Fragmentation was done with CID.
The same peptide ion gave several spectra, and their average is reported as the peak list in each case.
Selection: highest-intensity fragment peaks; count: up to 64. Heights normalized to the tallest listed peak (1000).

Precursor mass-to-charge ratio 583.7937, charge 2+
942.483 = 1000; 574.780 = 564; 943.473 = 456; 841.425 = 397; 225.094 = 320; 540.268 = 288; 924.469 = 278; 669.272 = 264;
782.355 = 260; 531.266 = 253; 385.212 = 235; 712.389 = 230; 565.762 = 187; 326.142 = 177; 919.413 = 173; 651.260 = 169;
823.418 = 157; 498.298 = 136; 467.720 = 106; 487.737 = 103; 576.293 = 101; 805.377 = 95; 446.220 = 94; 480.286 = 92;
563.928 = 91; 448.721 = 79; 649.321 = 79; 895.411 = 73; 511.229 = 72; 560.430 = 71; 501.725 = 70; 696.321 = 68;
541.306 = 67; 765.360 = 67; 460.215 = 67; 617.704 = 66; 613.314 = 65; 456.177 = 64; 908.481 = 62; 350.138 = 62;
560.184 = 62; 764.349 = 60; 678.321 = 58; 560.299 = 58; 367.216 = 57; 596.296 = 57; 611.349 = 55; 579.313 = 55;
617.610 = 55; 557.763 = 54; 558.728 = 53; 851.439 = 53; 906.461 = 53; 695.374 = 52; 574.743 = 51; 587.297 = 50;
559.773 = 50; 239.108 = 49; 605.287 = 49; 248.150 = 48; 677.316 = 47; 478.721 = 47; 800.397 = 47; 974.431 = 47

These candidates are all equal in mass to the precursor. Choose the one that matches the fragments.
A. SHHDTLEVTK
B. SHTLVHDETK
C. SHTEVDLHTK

Option C. The counts of b and y ions that match are 5 for A, 7 for B and 13 for C.

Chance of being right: 0.99
Identified fragments: 942.483 y8, 574.780 prec-H2O 2+, 943.473 y8 isotope, 841.425 y7, 225.094 b2, 540.268 y9 2+, 924.469 y8-H2O, 669.272 b6, 782.355 b7, 531.266 y9-H2O 2+, 385.212 y3, 712.389 y6, 326.142 b3, 919.413 b8, 651.260 b6-H2O, 823.418 y7-H2O, 498.298 y4, 480.286 y4-H2O, 501.725 b9-H2O 2+, 460.215 b8 2+, 613.314 y5, 764.349 b7-H2O, 596.296 y5-NH3, 695.374 y6-NH3, 239.108 internal HT